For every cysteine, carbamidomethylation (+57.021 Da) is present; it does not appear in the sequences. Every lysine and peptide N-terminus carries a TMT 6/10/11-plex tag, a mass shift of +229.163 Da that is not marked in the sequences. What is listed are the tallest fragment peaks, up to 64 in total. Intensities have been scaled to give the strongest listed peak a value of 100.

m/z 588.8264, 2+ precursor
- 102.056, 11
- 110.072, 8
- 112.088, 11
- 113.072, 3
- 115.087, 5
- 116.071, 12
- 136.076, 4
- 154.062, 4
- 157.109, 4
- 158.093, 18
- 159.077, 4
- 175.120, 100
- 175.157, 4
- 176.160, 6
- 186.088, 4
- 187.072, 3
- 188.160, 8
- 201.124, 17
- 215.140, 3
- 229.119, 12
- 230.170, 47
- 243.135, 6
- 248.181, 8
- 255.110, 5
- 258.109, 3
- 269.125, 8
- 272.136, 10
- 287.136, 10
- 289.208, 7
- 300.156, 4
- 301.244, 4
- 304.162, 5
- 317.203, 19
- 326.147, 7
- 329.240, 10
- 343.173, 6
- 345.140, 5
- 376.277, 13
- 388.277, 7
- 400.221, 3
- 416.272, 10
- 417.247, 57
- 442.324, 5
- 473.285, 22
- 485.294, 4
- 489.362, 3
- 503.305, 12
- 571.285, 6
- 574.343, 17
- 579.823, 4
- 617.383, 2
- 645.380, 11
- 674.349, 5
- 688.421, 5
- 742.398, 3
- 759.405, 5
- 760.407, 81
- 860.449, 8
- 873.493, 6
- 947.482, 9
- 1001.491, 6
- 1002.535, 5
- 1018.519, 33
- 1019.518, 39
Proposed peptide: SVSAADIER (near certain)
Modified residues: only the fixed ones; Chemical formula: C46[13C]4H86N13[15N]O18; Calculated monoisotopic mass: 1175.6349 Da; Precursor mass error: +2.8 ppm; Source protein: Katanin p60 ATPase-containing subunit A1 (KATNA1, O75449); Location: 472-480; Taxon: Homo sapiens; Measured neutral mass: 1175.638 Da; Residues whose order the peaks leave open: none
Peak assignments: 102.056 [imm E], 112.088 [imm R-NH3], 157.109 [y1-H2O], 158.093 [y1-NH3], 159.077 [internal SA], 175.120 [y1], 187.072 [internal AD], 201.124 [internal DI-CO], 215.140 [internal IE-CO], 229.119 [internal DI], 230.170 [whole tag], 243.135 [internal IE], 258.109 [internal AAD], 287.136 [y2-NH3], 289.208 [a1], 300.156 [internal ADI], 304.162 [y2], 317.203 [b1], 345.140 [internal SAAD], 388.277 [a2], 400.221 [y3-NH3], 416.272 [b2], 417.247 [y3], 485.294 [b3-H2O], 503.305 [b3], 574.343 [b4], 579.823 [precursor-H2O^2+], 617.383 [a5], 645.380 [b5], 674.349 [y6], 742.398 [b6-H2O], 760.407 [b6], 860.449 [y8], 873.493 [b7], 1002.535 [b8]

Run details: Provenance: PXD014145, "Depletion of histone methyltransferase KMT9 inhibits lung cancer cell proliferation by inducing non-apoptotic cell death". Material from Homo sapiens was analysed. Experimental condition: strain: A549; material: cells; time: 3 days after transfection; medium: DMEM with 10% fetal calf serum; mixed conditions: siControl and siKMT9alpha knock-down, 4 replicates each. Proteolysis was carried out with trypsin. How were the spectra acquired? On Q Exactive, using HCD.